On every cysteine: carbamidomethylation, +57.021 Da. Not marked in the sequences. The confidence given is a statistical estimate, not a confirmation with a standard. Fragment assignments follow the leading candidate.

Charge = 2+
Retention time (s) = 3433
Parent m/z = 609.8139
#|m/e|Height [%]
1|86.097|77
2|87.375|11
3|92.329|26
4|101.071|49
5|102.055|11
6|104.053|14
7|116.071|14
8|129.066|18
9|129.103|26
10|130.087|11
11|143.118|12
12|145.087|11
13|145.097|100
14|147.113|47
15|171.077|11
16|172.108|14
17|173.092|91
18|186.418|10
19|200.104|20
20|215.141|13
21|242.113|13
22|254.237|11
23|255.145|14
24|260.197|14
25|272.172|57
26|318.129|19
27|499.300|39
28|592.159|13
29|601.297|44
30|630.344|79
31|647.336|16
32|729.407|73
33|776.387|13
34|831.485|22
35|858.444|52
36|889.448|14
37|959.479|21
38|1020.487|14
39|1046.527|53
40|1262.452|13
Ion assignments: 272.172 y2+, 499.300 y4+, 630.344 y5+, 729.407 y6+, 858.444 y7+, 1046.527 y9+, 173.092 b2+, 255.145 y2-NH3+, 242.113 b3-H2O+, 145.097 a2+, 601.297 parent-NH3++, 318.129 internal STE, 101.071 Q immonium, 102.055 E immonium, 104.053 M immonium
Proposed peptide: TASTEVMQVPR [0.99]
Chemical formula: C50H87N15O18S | Theoretical neutral mass: 1217.6074 Da | Precursor error: +4.8 ppm | Residues the ladder does not order: T1-A2, S3-T4, Q8-V9, P10-R11

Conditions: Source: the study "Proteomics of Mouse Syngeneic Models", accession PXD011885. Species: Mus musculus. Experimental condition: strain: F9; tumor type: teratocarcinoma; extract: membrane-enriched fraction. Proteolytic enzyme: trypsin. Mass spectrometer: Q Exactive. Fragmentation method: HCD.